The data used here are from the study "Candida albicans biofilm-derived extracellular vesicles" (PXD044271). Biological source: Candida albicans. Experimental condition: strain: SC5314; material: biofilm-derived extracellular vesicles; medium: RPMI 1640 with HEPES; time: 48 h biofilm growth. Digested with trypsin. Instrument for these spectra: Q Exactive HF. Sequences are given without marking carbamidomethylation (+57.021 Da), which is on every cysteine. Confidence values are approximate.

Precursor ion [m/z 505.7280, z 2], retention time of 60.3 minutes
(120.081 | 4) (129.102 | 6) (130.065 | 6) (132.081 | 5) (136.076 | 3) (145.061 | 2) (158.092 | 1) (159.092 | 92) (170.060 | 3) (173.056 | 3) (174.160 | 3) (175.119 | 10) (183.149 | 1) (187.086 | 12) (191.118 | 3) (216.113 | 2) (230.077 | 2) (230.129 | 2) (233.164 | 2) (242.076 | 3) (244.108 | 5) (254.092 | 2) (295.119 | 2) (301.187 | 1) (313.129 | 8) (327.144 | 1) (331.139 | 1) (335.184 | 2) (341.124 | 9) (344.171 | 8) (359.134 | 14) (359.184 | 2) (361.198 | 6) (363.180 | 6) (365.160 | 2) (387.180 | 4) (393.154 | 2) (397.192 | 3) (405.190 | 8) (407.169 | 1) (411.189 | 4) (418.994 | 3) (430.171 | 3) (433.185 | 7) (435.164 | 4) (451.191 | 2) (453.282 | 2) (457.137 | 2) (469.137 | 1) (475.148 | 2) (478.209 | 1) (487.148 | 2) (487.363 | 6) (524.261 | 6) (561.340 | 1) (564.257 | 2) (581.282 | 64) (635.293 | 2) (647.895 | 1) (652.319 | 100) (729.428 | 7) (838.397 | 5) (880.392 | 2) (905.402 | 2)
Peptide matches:
1) DGWAGYWR [0.99]
Molecular formula: C48H59N13O12 | Theoretical neutral mass: 1009.4406 Da | Share of listed intensity explained: 71% | Bond coverage: 6 of 7 | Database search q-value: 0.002 | Cleavage: one end was not made by the enzyme | Order not fixed by the main ion series: D1-G2
Marked peaks: 175.119 y_1, 361.198 y_2, 524.261 y_3, 581.282 y_4, 652.319 y_5, 838.397 y_6, 173.056 b_2, 359.134 b_3, 430.171 b_4, 158.092 y_1-NH3, 344.171 y_2-NH3, 564.257 y_4-NH3, 635.293 y_5-NH3, 411.189 y_6-NH3^2+, 341.124 b_3-H2O, 145.061 a_2, 331.139 a_3, 216.113 int. GW-CO, 244.108 int. GW, 407.169 int. GYW, 478.209 int. WAGY, 136.076 imm(Y), 159.092 imm(W)